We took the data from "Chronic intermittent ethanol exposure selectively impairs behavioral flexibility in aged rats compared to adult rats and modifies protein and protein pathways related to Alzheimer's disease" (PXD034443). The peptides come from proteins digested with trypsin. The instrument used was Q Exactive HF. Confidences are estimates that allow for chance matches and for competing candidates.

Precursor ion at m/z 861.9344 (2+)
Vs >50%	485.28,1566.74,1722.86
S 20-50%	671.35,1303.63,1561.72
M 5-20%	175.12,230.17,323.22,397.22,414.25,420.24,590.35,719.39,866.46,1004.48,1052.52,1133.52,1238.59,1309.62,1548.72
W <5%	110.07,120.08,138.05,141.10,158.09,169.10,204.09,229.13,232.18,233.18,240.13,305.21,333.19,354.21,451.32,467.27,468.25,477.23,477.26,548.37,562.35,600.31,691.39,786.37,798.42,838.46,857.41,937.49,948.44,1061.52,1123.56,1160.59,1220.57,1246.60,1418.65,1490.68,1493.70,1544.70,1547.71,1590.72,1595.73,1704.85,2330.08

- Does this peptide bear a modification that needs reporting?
  Yes, specifically a TMTpro tag on the N-terminus.

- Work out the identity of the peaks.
  120.08,immonium F
141.10,int AP-CO
158.09,y1-NH3
169.10,int AP
175.12,y1
229.13,y2-NH3
240.13,int APA
305.21,cleaved tag
397.22,y4-NH3
414.25,y4
420.24,b1
468.25,y5-NH3
477.26,b2
485.28,y5
562.35,a3
590.35,b3
600.31,y6
671.35,y7
691.39,a4
719.39,b4
786.37,y8
838.46,a5
857.41,y9
866.46,b5
937.49,b6
1004.48,y10
1052.52,b7
1123.56,b8
1133.52,y11
1220.57,b9-H2O
1238.59,b9
1246.60,y12
1303.63,y13
1309.62,b10
1722.86,precursor

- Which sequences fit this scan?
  {"(+304.21)-DGLEFADADAPAAR": 0.99}

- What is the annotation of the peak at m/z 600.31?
  The annotation at m/z 600.31 is y6, which stands for the last 6 residues (DAPAAR), charge 1+.

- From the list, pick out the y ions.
  y1, y4, y5, y6, y7, y8, y9, y10, y11, y12 and y13.